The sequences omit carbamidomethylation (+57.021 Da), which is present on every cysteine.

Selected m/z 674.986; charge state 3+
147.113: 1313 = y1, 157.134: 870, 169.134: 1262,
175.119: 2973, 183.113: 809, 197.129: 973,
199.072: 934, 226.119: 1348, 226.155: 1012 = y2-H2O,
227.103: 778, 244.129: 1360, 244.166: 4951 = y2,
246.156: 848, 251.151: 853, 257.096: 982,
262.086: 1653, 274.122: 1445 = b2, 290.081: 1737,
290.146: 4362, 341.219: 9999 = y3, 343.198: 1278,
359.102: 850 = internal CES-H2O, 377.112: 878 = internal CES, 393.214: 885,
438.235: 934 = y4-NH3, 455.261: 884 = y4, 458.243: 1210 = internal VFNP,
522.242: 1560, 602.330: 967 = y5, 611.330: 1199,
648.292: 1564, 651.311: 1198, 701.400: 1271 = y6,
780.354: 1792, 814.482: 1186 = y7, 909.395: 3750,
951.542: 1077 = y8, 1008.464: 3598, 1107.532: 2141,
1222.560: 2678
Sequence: ICESCGTTYHLVFNPPK [99%]
PTMs: only the fixed ones
Formula: C89H135N23O27S2
Calculated monoisotopic mass: 2021.9339 Da
Backbone bonds with an ion: 9 of 16
Protein: Adenylate kinase (adk, P65201)
Location: 129-145
Species: Staphylococcus aureus
Precursor neutral mass: 2021.936 Da
Probably mixed in: KDVVEEVFDDR, charge 2, m/z 675.83; its peaks: y1 175.119, b2 244.129, y2 290.146, b3 343.198, y5 651.311, y6 780.354, y7 909.395, y8 1008.464, y9 1107.532, y10 1222.560

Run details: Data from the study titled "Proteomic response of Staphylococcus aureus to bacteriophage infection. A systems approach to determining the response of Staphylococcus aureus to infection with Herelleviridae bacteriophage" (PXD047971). Sample from Staphylococcus aureus. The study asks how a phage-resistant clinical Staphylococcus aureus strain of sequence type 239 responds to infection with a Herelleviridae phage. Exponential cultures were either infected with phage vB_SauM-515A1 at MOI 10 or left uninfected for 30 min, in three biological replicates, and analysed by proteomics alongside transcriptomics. Sample details: strain: SA191REV (sequence type 239); material: cells; medium: LB. The proteins underwent trypsin digestion. Analysis was carried out on Q Exactive HF.